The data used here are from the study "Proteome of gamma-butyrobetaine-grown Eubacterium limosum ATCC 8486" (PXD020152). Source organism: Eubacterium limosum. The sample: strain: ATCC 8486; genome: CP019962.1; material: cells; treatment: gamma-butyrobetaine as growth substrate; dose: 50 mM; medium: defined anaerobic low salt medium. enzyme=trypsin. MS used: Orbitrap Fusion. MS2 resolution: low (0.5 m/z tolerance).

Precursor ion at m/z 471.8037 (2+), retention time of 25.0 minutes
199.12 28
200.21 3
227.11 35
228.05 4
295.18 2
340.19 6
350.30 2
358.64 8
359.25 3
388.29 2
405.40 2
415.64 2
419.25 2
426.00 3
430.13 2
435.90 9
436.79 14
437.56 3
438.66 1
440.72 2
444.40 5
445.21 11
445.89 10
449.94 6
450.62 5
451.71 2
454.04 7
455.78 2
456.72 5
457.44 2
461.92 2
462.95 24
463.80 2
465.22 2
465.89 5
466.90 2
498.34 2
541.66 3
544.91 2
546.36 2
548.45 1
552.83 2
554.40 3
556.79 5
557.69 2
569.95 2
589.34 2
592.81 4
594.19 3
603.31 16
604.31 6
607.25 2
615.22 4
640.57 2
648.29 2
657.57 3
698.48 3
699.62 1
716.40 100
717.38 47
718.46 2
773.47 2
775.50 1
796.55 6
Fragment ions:
* 445.21 = y4
* 603.31 = y6 +GT
* 716.40 = y7 +I
* 358.64 = y7++
* 227.11 = b2 +II
* 340.19 = b3 +I
* 796.55 = b8
* 698.48 = y7-H2O
* 199.12 = a2
* 462.95 = p-H2O++
* 604.31 = y6 iso1
* 699.62 = y7-H2O iso1
* 717.38 = y7 iso1
Candidate peptides:
1. IIIGTQAVK: 0.99
Chemical formula: C43H79N11O12
Calculated mass: 941.5910 Da
Explained intensity: 65%
From protein: 1-(5-phosphoribosyl)-5-[(5-phosphoribosylamino)methylideneamino] imidazole-4-carboxamide isomerase (hisA, A0ABT5US75)
Location: 100-108
Taxon: Eubacterium limosum
Order not shown by the fragments: G4-T5, Q6-V8